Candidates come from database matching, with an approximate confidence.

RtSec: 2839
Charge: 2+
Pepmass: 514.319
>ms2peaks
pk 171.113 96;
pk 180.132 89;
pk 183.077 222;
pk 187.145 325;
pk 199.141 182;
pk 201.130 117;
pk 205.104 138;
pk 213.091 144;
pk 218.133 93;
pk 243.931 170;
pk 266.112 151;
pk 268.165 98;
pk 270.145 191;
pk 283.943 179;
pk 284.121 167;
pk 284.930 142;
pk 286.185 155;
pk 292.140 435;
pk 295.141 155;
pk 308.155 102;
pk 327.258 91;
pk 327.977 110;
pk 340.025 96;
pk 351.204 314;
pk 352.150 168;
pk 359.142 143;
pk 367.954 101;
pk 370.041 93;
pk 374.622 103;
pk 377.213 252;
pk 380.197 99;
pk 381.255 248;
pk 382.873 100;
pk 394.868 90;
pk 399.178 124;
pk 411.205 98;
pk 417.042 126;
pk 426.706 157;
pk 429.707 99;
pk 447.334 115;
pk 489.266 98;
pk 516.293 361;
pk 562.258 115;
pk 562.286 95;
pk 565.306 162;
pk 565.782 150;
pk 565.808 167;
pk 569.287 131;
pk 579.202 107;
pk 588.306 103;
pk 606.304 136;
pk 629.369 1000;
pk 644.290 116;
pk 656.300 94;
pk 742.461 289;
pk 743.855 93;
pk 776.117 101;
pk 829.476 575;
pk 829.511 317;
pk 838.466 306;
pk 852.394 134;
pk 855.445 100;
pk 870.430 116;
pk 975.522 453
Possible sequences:
- VVSIIAVNGR (70%)
What each peak is:
y5	516.29
y6	629.37
y7	742.46
y8	829.48
b2	199.14
b3-H2O	268.17
b4-H2O	381.26

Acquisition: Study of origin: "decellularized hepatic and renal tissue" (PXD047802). Species of origin: Mus musculus. The study characterizes the extracellular matrix proteome (matrisome) of mouse liver and kidney scaffolds produced by whole-organ perfusion decellularization. Decellularized liver and kidney scaffolds were analyzed by label-free shotgun proteomics to compare tissue-specific matrisome composition. Protein cleavage by trypsin. Measured on impact II.